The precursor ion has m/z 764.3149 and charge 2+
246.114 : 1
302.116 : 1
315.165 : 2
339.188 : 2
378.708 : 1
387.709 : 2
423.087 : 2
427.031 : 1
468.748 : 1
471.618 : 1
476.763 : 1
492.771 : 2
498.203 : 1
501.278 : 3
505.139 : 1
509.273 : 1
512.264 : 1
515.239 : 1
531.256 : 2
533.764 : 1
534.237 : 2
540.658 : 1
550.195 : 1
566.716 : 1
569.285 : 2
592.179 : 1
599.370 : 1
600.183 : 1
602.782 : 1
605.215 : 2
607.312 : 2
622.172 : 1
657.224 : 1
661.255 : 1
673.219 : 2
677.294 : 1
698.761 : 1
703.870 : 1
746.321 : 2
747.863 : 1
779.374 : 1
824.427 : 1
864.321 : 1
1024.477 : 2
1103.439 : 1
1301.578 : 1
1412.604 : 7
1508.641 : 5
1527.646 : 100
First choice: DC[+57.0215]DGGSGGKSFGGGGGR
P(correct): 0.60
Fragment assignments: 569.285 = y14++ | 1412.604 = y16 | 505.139 = b5 | 677.294 = y8-NH3

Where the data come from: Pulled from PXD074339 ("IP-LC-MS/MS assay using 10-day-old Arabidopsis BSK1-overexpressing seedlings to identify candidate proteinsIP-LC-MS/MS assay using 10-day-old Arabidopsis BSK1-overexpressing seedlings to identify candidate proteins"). Sample from Arabidopsis thaliana. Sample details: material: seedlings; time: 10 days; extract: anti-GFP immunoprecipitation. Proteins were digested with trypsin. Data were collected with CID fragmentation on timsTOF Pro.